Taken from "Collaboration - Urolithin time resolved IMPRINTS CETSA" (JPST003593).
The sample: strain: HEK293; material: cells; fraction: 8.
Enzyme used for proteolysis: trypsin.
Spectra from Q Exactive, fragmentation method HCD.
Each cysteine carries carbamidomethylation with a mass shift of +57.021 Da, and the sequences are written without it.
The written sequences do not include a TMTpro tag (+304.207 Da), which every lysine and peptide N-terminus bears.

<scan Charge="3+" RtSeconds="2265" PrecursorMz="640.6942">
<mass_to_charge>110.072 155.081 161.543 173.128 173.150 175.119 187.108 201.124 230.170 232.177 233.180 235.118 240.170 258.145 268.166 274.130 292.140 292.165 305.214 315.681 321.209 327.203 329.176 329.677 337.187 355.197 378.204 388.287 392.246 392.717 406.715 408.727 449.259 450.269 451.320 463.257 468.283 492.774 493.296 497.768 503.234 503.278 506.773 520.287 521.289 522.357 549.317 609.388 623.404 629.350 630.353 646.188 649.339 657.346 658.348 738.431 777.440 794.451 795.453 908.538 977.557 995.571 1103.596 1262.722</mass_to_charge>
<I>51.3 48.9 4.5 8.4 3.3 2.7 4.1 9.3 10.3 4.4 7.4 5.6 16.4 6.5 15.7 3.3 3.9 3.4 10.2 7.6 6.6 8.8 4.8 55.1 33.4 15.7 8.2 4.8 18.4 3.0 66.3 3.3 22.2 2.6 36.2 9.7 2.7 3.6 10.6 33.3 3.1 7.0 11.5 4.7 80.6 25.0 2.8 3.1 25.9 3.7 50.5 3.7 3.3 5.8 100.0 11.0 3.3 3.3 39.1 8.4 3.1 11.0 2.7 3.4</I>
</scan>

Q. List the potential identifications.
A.
1. SEHPGLSIGDTAK (0.99)

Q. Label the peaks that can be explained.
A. 658.348 (b3+); 521.289 (b2+); 406.715 (b5++); 329.677 (b3++); 110.072 (imm. H); 630.353 (a3+); 155.081 (internal PG); 795.453 (y5+); 451.320 (y1+); 497.768 (b7-H2O++); 623.404 (y3+); 522.357 (y2+); 392.246 (b1+); 268.166 (internal PGL); 355.197 (internal PGLS); 506.773 (b7++); 995.571 (y7+); 738.431 (y4+); 493.296 (a2+); 305.214 (cleaved tag); 463.257 (b6++); 201.124 (internal LS); 173.128 (internal LS-CO); 908.538 (y6+); 378.204 (b4++); 503.278 (b2-H2O+); 258.145 (internal GLS); 235.118 (internal HP); 292.140 (internal HPG); 1262.722 (y10+); 777.440 (y5-H2O+); 649.339 (b10++); 977.557 (y7-H2O+); 468.283 (internal PGLSI)

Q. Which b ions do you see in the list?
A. b1, b2, b3, b4, b5, b6, b7 and b10.

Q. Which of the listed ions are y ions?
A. y1, y2, y3, y4, y5, y6, y7 and y10.